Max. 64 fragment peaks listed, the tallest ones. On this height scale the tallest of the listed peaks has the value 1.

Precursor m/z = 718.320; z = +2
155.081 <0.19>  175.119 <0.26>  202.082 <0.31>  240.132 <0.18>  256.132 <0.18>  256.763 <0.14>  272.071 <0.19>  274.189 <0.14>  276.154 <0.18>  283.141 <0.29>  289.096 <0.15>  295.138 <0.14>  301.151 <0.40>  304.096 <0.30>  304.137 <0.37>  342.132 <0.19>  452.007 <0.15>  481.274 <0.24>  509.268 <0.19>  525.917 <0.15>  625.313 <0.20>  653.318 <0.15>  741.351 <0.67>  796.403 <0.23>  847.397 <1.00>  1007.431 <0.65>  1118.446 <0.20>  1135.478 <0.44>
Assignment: NSVQC[+57.0215]PESMEVR
Chance of being right: 0.99
Molecular formula: C56H94N18O22S2 | Intensity explained: 46% | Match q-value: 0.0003 | Source protein: Lipopolysaccharide-responsive and beige-like anchor protein (LRBA, A0A3Q1MGD3) | Position in protein: 829-840 | Species: Bos taurus | Order taken from the database: N1-S2, P6-E10
Annotated peaks:
y1 175.12
b2 202.08
y2 274.19
b3-H2O 283.14
int QC[+57.0215] 289.10
b3 301.15
y7 847.40
y8 1007.43
y9 1135.48

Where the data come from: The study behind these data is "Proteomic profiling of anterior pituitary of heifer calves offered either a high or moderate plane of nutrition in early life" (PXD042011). The sample was sourced from Bos taurus. Conditions of this sample: material: anterior pituitary; treatment: high plane of nutrition; time: 21 weeks of age. The proteins underwent trypsin digestion. Which instrument and fragmentation? Q Exactive HF and HCD.